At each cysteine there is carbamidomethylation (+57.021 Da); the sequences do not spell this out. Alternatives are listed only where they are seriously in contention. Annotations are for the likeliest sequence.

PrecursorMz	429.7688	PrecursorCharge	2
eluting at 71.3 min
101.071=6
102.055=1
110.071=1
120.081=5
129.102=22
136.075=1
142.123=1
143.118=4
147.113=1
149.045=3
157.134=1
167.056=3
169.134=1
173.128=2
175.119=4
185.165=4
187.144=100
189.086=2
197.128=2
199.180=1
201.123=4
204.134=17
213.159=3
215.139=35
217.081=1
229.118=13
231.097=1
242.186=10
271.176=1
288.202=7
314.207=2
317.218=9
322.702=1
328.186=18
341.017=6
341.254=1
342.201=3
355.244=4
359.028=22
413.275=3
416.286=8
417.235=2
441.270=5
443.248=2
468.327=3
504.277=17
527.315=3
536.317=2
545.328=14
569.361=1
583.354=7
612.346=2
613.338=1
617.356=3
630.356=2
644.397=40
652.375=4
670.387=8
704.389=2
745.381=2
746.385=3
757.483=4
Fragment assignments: 204.13: y2, 317.22: y3, 416.29: y4, 545.33: y5, 644.40: y6, 322.70: y6^2, 757.48: y7, 215.14: b2, 314.21: b3, 443.25: b4, 527.32: y5-H2O, 197.13: b2-H2O, 187.14: a2, 185.17: int(LV-CO), 201.12: int(VE-CO), 213.16: int(LV), 229.12: int(VE), 242.19: int(LK), 328.19: int(VEV), 341.25: int(VLK), 342.20: int(LVE), 441.27: int(LVEV), 102.06: immonium E
Peptide candidates:
* TLVEVLKG	99%
Mods: none
Formula: C39H71N9O12
Precursor mass error: +1.0 ppm
Explained intensity: 64%
Observed mass: 857.523 Da
Residues the ladder does not order: K7-G8
Apparently also in the isolation window: RVVLDSLSEIR, charge 3, m/z 429.59; its peaks: 175.12: y1, 288.20: y2, 355.24: b3, 468.33: b4, 504.28: y4, 583.35: b5, 617.36: y5, 670.39: b6, 704.39: y6

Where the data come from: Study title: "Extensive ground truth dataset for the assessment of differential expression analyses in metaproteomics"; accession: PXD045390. FASP (pure cultures, matrix 1) or S-Trap (matrices 2, 3) lysis and tryptic digestion, C18 desalting; peptides mixed at defined ratios; 1 µg on 75 cm C18 nanoLC, 140 min gradient, Orbitrap Exploris 480 DDA top15. Proteins were cut into peptides with trypsin. The measurements used Orbitrap Exploris 480 as the mass spectrometer and HCD for fragmentation.